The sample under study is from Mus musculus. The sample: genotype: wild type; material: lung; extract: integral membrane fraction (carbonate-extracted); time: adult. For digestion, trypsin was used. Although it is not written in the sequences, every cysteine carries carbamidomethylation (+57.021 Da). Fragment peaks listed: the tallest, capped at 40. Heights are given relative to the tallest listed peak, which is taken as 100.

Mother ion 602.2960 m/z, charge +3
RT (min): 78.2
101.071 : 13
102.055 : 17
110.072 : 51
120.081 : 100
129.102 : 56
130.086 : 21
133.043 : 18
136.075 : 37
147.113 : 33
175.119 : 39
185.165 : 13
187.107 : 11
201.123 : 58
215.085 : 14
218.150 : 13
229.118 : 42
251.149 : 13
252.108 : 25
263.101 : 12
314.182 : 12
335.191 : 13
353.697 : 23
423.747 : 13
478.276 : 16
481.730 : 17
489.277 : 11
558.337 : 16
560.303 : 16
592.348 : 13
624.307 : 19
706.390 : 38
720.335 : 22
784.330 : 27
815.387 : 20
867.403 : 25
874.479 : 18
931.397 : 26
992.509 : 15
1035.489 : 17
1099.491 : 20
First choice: VELLHNPAFCSM[+15.9949]ATAK (prob. 0.99)
Mods: oxidation on M12
Elemental formula: C78H125N21O24S2
Matched intensity: 75%
Cleavages seen: 8 of 15
Organism: Mus musculus
Observed mass: 1803.866 Da
Residues the ladder does not order: V1-E2, L3-H5, P7-A8, S11-T14
Peaks accounted for: 102.055 (E immonium), 110.072 (H immonium), 120.081 (F immonium), 129.102 (y1-H2O), 130.086 (y1-NH3), 133.043 (C(cam) immonium), 147.113 (y1), 187.107 (y4-NH3++), 201.123 (a2), 218.150 (y2), 229.118 (b2), 251.149 (LH internal), 252.108 (HN internal), 353.697 (b6++), 478.276 (LLHN internal), 560.303 (y6-CH4SO), 592.348 (b5), 624.307 (y6), 706.390 (b6), 720.335 (y7-CH4SO), 784.330 (y7), 867.403 (y8-CH4SO), 874.479 (b8), 931.397 (y8), 1035.489 (y10-CH4SO), 1099.491 (y10)